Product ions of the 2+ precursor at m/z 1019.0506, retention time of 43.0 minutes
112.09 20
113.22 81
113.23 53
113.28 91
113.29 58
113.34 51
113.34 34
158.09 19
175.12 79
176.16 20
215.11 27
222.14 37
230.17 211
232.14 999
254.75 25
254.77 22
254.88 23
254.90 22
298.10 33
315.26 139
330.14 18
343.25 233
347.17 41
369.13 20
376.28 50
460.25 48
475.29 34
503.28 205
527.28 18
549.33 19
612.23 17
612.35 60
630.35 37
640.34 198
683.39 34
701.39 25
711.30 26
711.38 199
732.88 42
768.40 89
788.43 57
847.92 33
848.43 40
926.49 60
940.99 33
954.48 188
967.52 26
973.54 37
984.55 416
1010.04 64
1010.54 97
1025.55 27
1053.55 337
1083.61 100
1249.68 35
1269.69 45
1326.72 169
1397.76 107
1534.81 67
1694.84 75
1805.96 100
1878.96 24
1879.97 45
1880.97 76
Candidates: {"[+229.1629]-IC[+57.0215]HAGWVPVSAGILDGR": "99%"}
Mods: a TMT 6/10/11-plex tag on the N-terminus and carbamidomethylation on C2
Elemental formula: C88[13C]4H146N25[15N]O24S
Monoisotopic mass: 2036.0829 Da
Precursor mass error: +1.9 ppm
Cleavages seen: 15 of 16
Protein match: Protease (DQK91_14170, A0A6P1ZHW7)
Residues: 106-122
Taxon: Oceanidesulfovibrio marinus
Termini: one end was not made by the enzyme
Residues whose order the peaks leave open: P8-V9
Peaks accounted for: {"imm R-NH3": 112.09, "y1-NH3": 158.09, "y1": 175.12, "y2-NH3": 215.11, "cleaved tag": 230.17, "y2": 232.14, "int(C[+57.0215]H)": 298.10, "a1": 315.26, "y3-NH3": 330.14, "b1": 343.25, "y3": 347.17, "int(C[+57.0215]HA)": 369.13, "y4": 460.25, "a2": 475.29, "b2": 503.28, "a3": 612.35, "y6": 630.35, "b3": 640.34, "y7-H2O": 683.39, "y7": 701.39, "b4": 711.38, "b12++": 732.88, "b5": 768.40, "y8": 788.43, "y16++": 847.92, "y16++ iso1": 848.43, "a6": 926.49, "b6": 954.48, "y10-NH3": 967.52, "y10": 984.55, "prec-H2O++": 1010.04, "prec-H2O++ iso1": 1010.54, "a7": 1025.55, "b7": 1053.55, "y11": 1083.61, "b9": 1249.68, "y12": 1269.69, "y13": 1326.72, "y14": 1397.76, "y15": 1534.81, "y16": 1694.84, "b15": 1805.96}

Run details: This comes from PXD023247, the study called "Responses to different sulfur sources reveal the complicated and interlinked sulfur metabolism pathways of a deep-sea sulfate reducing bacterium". The sample was sourced from Oceanidesulfovibrio marinus. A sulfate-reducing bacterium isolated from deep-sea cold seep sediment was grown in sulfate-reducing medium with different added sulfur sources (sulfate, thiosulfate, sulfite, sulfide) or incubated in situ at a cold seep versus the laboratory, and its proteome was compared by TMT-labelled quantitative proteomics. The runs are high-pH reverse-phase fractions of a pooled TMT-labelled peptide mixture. Sample details: run type: fraction series; strain: CS1; material: cells. The digestion used trypsin. Mass spectrometer: Q Exactive Plus. Fragmentation method: HCD.